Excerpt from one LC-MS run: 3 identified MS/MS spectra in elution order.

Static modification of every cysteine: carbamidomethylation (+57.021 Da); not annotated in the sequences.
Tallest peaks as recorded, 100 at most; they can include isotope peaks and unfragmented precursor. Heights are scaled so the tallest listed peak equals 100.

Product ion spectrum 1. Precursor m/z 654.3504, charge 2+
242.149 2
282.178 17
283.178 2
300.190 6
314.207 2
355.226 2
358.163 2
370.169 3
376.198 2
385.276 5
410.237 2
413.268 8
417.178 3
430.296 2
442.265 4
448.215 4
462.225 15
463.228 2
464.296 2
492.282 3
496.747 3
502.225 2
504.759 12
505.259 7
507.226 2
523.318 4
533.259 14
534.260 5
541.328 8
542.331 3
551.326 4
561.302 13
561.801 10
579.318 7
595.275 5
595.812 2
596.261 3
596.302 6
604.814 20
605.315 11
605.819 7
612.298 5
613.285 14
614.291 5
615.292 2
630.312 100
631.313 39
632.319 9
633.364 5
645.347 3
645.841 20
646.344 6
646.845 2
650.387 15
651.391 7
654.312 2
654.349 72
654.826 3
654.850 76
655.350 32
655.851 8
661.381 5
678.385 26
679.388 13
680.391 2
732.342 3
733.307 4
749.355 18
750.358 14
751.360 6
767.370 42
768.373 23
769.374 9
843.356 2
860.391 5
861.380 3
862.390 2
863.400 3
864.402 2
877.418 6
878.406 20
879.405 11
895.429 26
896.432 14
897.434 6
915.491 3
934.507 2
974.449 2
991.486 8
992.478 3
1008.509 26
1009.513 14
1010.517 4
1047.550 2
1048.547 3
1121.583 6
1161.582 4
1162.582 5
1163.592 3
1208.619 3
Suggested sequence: VSILQHPASNNK
Estimated probability: 0.99
Error: -10.0 ppm; Share of listed intensity explained: 90%; Bond coverage: 10 of 11; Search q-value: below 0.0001
Interpreted peaks: 462.225 [y4], 533.259 [y5], 630.312 [y6], 767.370 [y7], 895.429 [y8], 448.215 [y8^2], 1008.509 [y9], 504.759 [y9^2], 1121.583 [y10], 561.302 [y10^2], 1208.619 [y11], 604.814 [y11^2], 300.190 [b3], 413.268 [b4], 541.328 [b5], 678.385 [b6], 1047.550 [b10], 1161.582 [b11], 358.163 [y3-17], 612.298 [y6-18], 613.285 [y6-17], 749.355 [y7-18], 877.418 [y8-18], 878.406 [y8-17], 991.486 [y9-17], 595.812 [y11-18^2], 596.302 [y11-17^2], 282.178 [b3-18], 523.318 [b5-18], 915.491 [b9-18], 385.276 [a4], 650.387 [a6], 645.347 [parent-18^2], 645.841 [parent-17^2], 654.349 [parent^2], 242.149 [internal-LQ], 370.169 [internal-PASN], 463.228 [y4 iso1], 505.259 [y9^2 iso1], 534.260 [y5 iso1], 542.331 [b5 iso1], 561.801 [y10^2 iso1], 605.315 [y11^2 iso1], 605.819 [y11^2 iso2], 614.291 [y6-17 iso1], 615.292 [y6-17 iso2], 631.313 [y6 iso1], 632.319 [y6 iso2], 646.344 [parent-17^2 iso1], 646.845 [parent-17^2 iso2], 651.391 [a6 iso1], 654.850 [parent^2 iso1], 655.350 [parent^2 iso2], 655.851 [parent^2 iso3], 679.388 [b6 iso1], 680.391 [b6 iso2], 750.358 [y7-18 iso1], 751.360 [y7-18 iso2], 768.373 [y7 iso1], 769.374 [y7 iso2], 879.405 [y8-17 iso1], 896.432 [y8 iso1], 897.434 [y8 iso2], 1009.513 [y9 iso1], 1010.517 [y9 iso2], 1048.547 [b10 iso1], 1162.582 [b11 iso1], 1163.592 [b11 iso2]

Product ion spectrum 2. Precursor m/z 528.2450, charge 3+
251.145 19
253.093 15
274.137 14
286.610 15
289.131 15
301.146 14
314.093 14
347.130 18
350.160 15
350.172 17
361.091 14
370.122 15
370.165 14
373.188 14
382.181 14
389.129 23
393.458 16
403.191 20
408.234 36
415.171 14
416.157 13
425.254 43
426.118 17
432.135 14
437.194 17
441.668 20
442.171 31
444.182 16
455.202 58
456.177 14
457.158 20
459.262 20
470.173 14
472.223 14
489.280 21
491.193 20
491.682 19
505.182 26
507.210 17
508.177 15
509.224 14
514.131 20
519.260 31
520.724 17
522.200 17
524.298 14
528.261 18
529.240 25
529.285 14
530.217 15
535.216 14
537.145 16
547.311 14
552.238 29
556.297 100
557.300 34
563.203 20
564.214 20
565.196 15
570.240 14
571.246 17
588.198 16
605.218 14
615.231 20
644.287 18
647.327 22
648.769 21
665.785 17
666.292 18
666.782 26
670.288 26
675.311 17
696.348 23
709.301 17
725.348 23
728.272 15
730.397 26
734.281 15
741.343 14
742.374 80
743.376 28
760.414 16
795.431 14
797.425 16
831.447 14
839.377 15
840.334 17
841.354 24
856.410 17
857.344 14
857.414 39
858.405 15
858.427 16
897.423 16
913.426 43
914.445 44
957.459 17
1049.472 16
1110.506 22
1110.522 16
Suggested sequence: HVMSNTGNWMHIR
Estimated probability: 0.99
Error: -10.2 ppm; Share of listed intensity explained: 28%; Bond coverage: 6 of 12; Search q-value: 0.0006
Interpreted peaks: 425.254 [y3], 556.297 [y4], 742.374 [y5], 856.410 [y6], 913.426 [y7], 455.202 [b4], 670.288 [b6], 841.354 [b8], 408.234 [y3-17], 725.348 [y5-17], 839.377 [y6-17], 1110.522 [y9-18], 350.160 [b3-18], 437.194 [b4-18], 709.301 [b7-18], 557.300 [y4 iso1], 743.376 [y5 iso1]

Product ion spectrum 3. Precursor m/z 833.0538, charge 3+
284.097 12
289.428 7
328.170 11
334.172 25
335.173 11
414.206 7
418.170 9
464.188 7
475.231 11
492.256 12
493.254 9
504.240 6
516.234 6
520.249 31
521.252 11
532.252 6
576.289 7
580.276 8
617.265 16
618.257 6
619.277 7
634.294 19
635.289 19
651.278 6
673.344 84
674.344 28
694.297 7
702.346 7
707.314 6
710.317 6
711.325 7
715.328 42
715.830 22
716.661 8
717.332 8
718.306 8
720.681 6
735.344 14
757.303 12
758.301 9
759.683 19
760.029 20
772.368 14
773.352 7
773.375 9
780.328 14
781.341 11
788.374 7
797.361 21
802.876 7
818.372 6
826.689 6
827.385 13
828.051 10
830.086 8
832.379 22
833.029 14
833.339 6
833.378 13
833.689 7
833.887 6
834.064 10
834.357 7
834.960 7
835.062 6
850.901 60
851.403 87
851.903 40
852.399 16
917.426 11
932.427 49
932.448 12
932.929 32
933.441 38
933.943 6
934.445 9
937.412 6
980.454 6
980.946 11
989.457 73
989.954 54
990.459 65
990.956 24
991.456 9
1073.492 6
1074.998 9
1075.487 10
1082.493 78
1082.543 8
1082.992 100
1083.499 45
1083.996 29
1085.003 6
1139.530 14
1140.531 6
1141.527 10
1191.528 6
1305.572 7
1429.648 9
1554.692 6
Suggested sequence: GYIWNYGTLPQTWEDPGEKDK
Estimated probability: 0.90
Error: -8.1 ppm; Share of listed intensity explained: 63%; Bond coverage: 9 of 20; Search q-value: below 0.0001
Interpreted peaks: 576.289 [y5], 673.344 [y6], 788.374 [y7], 917.426 [y8], 1429.648 [y12], 715.328 [y12^2], 850.901 [y15^2], 932.448 [y16^2], 989.457 [y17^2], 1082.493 [y18^2], 334.172 [b3], 520.249 [b4], 634.294 [b5], 797.361 [b6], 328.170 [y6-18^2], 980.454 [y17-18^2], 980.946 [y17-17^2], 1073.492 [y18-18^2], 617.265 [b5-17], 780.328 [b6-17], 937.412 [b8-18], 492.256 [a4], 827.385 [parent-17^3], 464.188 [internal-WNY], 335.173 [b3 iso1], 521.252 [b4 iso1], 674.344 [y6 iso1], 715.830 [y12^2 iso1], 851.403 [y15^2 iso1], 851.903 [y15^2 iso2], 852.399 [y15^2 iso3], 989.954 [y17^2 iso1], 990.459 [y17^2 iso2], 990.956 [y17^2 iso3], 1082.992 [y18^2 iso1], 1083.499 [y18^2 iso2], 1083.996 [y18^2 iso3]

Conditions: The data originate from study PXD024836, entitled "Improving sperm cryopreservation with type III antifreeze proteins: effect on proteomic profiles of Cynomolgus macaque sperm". Conditions of this sample: organism: Macaca fascicularis; material: sperm. The protease used was trypsin. Mass spectrometer: timsTOF Pro.